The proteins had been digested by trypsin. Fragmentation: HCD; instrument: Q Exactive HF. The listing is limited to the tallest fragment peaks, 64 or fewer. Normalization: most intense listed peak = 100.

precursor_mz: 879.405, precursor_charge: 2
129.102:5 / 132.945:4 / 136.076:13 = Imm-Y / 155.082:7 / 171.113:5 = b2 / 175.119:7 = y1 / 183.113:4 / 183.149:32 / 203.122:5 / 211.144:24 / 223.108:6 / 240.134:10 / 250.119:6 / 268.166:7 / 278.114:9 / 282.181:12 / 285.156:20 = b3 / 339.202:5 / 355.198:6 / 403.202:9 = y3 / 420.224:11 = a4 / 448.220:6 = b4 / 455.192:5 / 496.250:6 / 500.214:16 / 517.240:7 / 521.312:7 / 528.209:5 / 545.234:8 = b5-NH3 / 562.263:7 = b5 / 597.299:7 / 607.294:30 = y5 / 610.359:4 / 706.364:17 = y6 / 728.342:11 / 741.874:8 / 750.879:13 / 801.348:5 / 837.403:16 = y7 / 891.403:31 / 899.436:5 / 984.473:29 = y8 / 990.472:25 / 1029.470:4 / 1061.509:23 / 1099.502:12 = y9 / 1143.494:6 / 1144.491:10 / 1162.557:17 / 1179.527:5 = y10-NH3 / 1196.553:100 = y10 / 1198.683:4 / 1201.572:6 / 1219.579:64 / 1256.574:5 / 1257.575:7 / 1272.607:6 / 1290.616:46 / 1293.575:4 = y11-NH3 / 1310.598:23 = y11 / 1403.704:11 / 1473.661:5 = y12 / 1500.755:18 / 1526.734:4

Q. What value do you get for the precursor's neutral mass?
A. 1756.795 Da, the result of (m/z minus 1.00728) times 2.

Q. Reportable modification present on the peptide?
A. No, nothing to report.

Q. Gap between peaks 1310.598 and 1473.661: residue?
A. A residue mass of 163.063, that of tyrosine (Y), matches the observed gap of 163.063.

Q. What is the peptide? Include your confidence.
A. LGNYNPDFMVGFNNR
Certainty: high, 99%
Looks chimeric with: GSLPLAGTAVYMTAYSR, 2+, precursor 879.45. Ions: b4 355.198, y4 496.250, y5 597.299, y6 728.342, y7 891.403, y8 990.472, y9 1061.509, y10 1162.557, y11 1219.579, y12 1290.616, y13 1403.704, y14 1500.755